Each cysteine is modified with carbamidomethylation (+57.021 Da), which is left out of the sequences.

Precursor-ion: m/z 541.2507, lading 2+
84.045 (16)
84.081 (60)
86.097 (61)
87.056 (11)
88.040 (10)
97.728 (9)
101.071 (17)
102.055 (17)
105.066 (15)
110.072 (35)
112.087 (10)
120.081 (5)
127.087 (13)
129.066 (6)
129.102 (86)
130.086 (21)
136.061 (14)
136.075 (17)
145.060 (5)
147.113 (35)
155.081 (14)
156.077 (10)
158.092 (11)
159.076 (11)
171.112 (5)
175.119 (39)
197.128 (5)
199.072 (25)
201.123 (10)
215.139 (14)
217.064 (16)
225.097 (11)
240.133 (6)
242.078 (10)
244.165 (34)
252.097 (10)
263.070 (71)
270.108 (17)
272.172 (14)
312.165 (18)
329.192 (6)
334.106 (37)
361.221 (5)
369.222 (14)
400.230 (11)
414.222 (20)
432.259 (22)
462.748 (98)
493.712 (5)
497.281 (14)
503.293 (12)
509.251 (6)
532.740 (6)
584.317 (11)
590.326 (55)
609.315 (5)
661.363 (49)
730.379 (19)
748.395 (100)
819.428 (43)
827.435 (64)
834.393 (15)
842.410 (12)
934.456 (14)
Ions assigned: 748.395 (y8), 263.070 (b2), 590.326 (y6), 661.363 (y7), 819.428 (y9), 175.119 (y1), 334.106 (b3), 199.072 (b2-CH4SO), 432.259 (y4), 730.379 (y8-H2O), 270.108 (b3-CH4SO), 934.456 (y10), 503.293 (y5), 158.092 (y1-NH3), 88.040 (imm(D)), 112.087 (imm(R-NH3)), 532.740 (p-NH3++), 509.251 (p-CH4SO++), 361.221 (y3)
Peptide call: M(+15.99)DASASAASVR
Probability correct: 99%
Modifications: oxidation on M1; Precursor error: -0.1 ppm; Matched intensity: 38%; Bond coverage: 9 of 10; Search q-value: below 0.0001; Neutral mass: 1080.487 Da; Order not shown by the fragments: S9-V10

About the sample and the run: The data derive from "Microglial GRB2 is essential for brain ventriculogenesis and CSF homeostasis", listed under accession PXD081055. Sample: Mus musculus. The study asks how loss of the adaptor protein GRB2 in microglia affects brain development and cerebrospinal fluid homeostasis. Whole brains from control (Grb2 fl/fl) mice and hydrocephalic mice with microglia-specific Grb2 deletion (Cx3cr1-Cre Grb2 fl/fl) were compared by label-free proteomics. Protease: trypsin. Acquisition details: instrument Q Exactive Plus, fragmentation HCD.